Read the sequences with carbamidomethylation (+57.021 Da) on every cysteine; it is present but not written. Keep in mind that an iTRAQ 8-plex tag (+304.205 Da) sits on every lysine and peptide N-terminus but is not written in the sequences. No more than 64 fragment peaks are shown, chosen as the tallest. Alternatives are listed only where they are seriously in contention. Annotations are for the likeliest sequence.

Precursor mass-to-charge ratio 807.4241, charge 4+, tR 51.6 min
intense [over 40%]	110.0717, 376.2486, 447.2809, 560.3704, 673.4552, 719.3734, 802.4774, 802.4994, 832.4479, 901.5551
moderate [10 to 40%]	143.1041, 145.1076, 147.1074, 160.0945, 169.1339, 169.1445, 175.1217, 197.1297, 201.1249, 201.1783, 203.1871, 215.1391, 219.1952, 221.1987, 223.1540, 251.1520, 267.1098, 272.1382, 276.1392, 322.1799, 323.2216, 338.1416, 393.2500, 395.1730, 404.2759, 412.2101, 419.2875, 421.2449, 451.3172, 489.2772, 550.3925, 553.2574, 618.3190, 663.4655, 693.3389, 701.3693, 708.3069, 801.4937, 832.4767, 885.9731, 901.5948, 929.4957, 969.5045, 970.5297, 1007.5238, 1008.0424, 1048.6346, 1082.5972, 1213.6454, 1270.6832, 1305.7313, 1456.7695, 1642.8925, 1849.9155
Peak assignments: y1 +R 175.1217, y4 +SIN 489.2772, y5 +E 618.3190, y6 +T 719.3734, y7 +L 832.4479, y8 +H 969.5045, y9 +L 1082.5972, y10 +M 1213.6454, y13 +SVG 1456.7695, b1 +A 376.2486, b2 +A 447.2809, b3 +L 560.3704, b4 +L 673.4552, b5 +E 802.4994, b6 +V 901.5551, b7 +F 1048.6346, b9 +QE 1305.7313, b12 +AHE 1642.8925, b13^2+ +Q 885.9731, b14^2+ +S 929.4957, b16^2+ +VG 1007.5238, y2-NH3 272.1382, y6-H2O 701.3693, a2 419.2875, LT-H2O internal 197.1297, SI internal 201.1249, LT internal 215.1391, LH-CO internal 223.1540, LH internal 251.1520, HE internal 267.1098, imm. H 110.0717
Rank 1: AALLEVFQEAHEQSVGMLHLTESINR
Reliability: 99%
Molecular formula: C134[13C]7H228N39[15N]O44S; Calculated monoisotopic mass: 3225.6759 Da; Precursor error: -2.7 ppm; Share of listed intensity explained: 64%; Bonds covered: 19 of 25; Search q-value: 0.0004; Protein: DNA replication licensing factor MCM3 (Mcm3, P25206); Location: 753-778

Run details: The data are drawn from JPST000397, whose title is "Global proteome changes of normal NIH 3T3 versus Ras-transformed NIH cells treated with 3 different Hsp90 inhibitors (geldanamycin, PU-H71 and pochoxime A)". The sample was sourced from Mus musculus. Sample details: material: cultured fibroblast cells; time: 24 h treatment; medium: DMEM with 10% fetal bovine serum; mixed in run: normal NIH-3T3 and Ras-transformed NIH-3T3 cells treated with vehicle (DMSO), geldanamycin, PU-H71 or pochoxime A. Enzyme: trypsin. Mass spectrometer used: TripleTOF 5600.